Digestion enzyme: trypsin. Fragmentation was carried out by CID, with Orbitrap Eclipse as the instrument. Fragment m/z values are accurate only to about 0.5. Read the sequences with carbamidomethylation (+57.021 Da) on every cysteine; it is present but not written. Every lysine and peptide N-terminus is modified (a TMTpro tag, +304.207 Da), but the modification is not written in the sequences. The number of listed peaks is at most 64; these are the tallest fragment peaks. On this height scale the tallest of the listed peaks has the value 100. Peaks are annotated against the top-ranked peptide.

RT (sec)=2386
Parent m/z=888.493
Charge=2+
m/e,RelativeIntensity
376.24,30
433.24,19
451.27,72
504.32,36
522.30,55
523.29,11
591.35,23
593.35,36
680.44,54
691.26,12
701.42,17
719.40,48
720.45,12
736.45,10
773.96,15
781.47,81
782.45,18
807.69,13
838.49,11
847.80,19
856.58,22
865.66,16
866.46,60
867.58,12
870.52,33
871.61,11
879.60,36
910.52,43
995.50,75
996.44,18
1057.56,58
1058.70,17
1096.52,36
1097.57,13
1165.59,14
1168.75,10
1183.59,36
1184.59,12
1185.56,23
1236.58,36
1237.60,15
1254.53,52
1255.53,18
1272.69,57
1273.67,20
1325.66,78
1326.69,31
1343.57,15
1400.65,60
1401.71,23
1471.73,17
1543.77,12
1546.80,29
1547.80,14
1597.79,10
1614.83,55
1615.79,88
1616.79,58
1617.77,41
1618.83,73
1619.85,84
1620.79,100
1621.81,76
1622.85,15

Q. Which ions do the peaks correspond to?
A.
y1 +K: 451.27
y2 +A: 522.30
y3 +A: 593.35
y4 +S: 680.44
y5 +T: 781.47
y6 +E: 910.52
y7 +F: 1057.56
y8 +Q: 1185.56
y9 +S: 1272.69
y10 +A: 1343.57
y11 +G: 1400.65
b1 +A: 376.24
b2 +G: 433.24
b3 +A: 504.32
b4 +S: 591.35
b5 +Q: 719.40
b6 +F: 866.46
b7 +E: 995.50
b8 +T: 1096.52
b9 +S: 1183.59
b10 +A: 1254.53
b11 +A: 1325.66
b5-H2O: 701.42
b9-H2O: 1165.59
b10-H2O: 1236.58
a6: 838.49
parent-H2O²⁺: 879.60
y2 13C: 523.29
b5 13C: 720.45
y5 13C: 782.45
b6 13C: 867.58
b7 13C: 996.44
y7 13C: 1058.70
b8 13C: 1097.57
b9 13C: 1184.59
b10 13C: 1255.53
y9 13C: 1273.67
b11 13C: 1326.69
y11 13C: 1401.71

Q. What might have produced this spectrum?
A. AGASQFETSAAK
Certainty: 99%

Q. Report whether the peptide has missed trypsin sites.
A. There are none.

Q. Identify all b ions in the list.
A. b1, b2, b3, b4, b5, b6, b7, b8, b9, b10 and b11.

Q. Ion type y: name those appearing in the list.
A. y1, y2, y3, y4, y5, y6, y7, y8, y9, y10 and y11.

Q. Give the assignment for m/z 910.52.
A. The ion observed at m/z 910.52 is y6. It represents the last 6 residues (ETSAAK), charge 1+.